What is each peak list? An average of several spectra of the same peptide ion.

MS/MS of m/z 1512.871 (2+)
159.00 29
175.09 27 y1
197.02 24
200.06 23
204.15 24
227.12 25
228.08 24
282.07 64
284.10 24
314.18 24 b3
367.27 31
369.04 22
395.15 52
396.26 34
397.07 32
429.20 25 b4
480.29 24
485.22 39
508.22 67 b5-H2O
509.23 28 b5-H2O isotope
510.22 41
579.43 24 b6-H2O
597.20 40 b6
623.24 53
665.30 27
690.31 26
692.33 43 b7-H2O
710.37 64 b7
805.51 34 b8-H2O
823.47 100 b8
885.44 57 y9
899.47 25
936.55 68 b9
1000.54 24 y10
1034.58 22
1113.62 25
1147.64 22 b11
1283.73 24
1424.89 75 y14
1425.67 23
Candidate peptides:
1. LSLDPALLLPNPSAVVPLLTDSAAPLASLR, good, 90%
Formula: C138H234N34O41
Monoisotopic mass: 3023.7271 Da
Bond coverage: 11 of 29
Order not fixed by the main ion series: L1-L3, P5-A6, P10-N11, P12-V16, P17-T20, S22-L29

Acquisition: Sample organism: Zea mays. Fragmentation = HCD. The fragment scans are low resolution (about ±0.5 m/z).